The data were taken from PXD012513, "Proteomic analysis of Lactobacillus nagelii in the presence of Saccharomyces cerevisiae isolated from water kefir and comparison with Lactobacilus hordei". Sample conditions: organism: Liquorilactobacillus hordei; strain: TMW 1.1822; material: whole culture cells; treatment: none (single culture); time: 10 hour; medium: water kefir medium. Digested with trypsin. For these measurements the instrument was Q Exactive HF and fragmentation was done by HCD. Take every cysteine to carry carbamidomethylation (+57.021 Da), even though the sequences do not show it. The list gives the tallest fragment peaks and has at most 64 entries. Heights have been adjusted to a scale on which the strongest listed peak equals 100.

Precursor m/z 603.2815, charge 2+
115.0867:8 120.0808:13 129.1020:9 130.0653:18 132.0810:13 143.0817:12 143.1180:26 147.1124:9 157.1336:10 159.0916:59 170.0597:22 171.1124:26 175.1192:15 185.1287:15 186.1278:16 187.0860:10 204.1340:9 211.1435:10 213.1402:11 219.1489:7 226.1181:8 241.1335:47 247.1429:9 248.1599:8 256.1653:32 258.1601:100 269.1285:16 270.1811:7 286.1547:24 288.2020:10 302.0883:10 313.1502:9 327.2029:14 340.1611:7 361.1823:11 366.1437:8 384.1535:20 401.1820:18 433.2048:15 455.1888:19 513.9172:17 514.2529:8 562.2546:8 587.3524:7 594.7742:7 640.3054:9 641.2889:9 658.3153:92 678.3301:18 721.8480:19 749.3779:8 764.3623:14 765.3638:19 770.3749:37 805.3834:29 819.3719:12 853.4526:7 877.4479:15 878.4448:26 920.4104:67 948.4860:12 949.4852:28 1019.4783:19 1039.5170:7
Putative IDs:
1. WVDFPQNDGK: 99%
Elemental formula: C55H76N14O17
Calculated monoisotopic mass: 1204.5513 Da
Share of listed intensity explained: 43%
Backbone bonds with an ion: 7 of 9
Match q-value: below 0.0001
From protein: Oligopeptidase F (BSQ49_00910, A0A3S6QM91)
Fragment ions:
115.0867 8 ?
120.0808 13 F immonium
129.1020 9 y1-H2O
130.0653 18 ?
132.0810 13 ?
143.0817 12 ?
143.1180 26 ?
147.1124 9 y1
157.1336 10 ?
159.0916 59 W immonium
170.0597 22 ?
171.1124 26 ?
175.1192 15 ?
185.1287 15 ?
186.1278 16 ?
187.0860 10 ?
204.1340 9 y2
211.1435 10 ?
213.1402 11 ?
219.1489 7 ?
226.1181 8 ?
241.1335 47 ?
247.1429 9 ?
248.1599 8 ?
256.1653 32 ?
258.1601 100 a2
269.1285 16 ?
270.1811 7 ?
286.1547 24 b2
288.2020 10 ?
302.0883 10 ?
313.1502 9 ?
327.2029 14 ?
340.1611 7 internal PQN
361.1823 11 ?
366.1437 8 ?
384.1535 20 ?
401.1820 18 b3
433.2048 15 y4
455.1888 19 internal PQND
513.9172 17 ?
514.2529 8 ?
562.2546 8 ?
587.3524 7 ?
594.7742 7 precursor-NH3(2+)
640.3054 9 y6-H2O
641.2889 9 y6-NH3
658.3153 92 y6
678.3301 18 ?
721.8480 19 ?
749.3779 8 ?
764.3623 14 ?
765.3638 19 ?
770.3749 37 ?
805.3834 29 y7
819.3719 12 ?
853.4526 7 ?
877.4479 15 ?
878.4448 26 ?
920.4104 67 y8
948.4860 12 ?
949.4852 28 ?
1019.4783 19 y9
1039.5170 7 ?
Probable second peptide in the scan: AALALNCEITK, 2+, precursor 602.32. Ions: b2 143.08; y2 248.16; b3 256.17; b4 327.20; y6 764.36; y7 877.45; y8 948.49